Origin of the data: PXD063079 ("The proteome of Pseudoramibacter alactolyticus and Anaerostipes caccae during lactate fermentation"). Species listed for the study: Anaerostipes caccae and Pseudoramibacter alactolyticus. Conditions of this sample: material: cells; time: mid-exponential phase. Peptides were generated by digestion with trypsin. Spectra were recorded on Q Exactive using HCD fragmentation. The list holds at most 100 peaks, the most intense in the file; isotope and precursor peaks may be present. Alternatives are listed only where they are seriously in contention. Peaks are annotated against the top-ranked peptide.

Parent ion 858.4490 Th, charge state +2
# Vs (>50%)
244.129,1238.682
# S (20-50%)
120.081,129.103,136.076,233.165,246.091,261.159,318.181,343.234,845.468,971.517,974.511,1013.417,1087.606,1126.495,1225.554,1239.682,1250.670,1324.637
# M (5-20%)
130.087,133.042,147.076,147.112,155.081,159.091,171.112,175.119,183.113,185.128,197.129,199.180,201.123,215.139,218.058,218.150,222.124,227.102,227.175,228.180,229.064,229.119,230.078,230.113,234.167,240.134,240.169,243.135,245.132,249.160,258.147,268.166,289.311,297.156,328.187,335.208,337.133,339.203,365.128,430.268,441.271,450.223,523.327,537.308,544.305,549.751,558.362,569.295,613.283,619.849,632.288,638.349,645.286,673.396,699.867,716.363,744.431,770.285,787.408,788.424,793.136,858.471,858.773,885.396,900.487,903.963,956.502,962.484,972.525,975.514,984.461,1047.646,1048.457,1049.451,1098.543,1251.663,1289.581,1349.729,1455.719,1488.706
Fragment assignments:
m/z 147.112: y(1)
m/z 218.150: y(2)
m/z 569.295: y(5)
m/z 716.363: y(6)
m/z 787.408: y(7)
m/z 900.487: y(8)
m/z 971.517: y(9)
m/z 1238.682: y(12)
m/z 619.849: y(12) 2+
m/z 699.867: y(13) 2+
m/z 1455.719: y(14)
m/z 261.159: b(2)
m/z 318.181: b(3)
m/z 632.288: b(6)
m/z 129.103: y(1)-H2O
m/z 130.087: y(1)-NH3
m/z 201.123: y(2)-NH3
m/z 233.165: a(2)
m/z 268.166: internal PGI
m/z 339.203: internal PGIA
m/z 365.128: internal FGC[+57.0215]
m/z 523.327: internal PGIALA
m/z 120.081: Imm-F
m/z 133.042: Imm-C(cam)
m/z 136.076: Imm-Y
m/z 234.167: a(2) isotope
m/z 972.525: y(9) isotope
m/z 1239.682: y(12) isotope
Plausible peptides:
1. IFGC[+57.0215]PGIALAFYSTAK 99%
Mods: carbamidomethylation on C4 | Elemental formula: C81H122N18O21S | Mass error: +4.8 ppm | Backbone bonds with an ion: 11 of 15 | Protein match: PTS system maltose-specific EIICB component (glvC, B0MHX6) | Residues: 284-299 | Observed mass: 1714.883 Da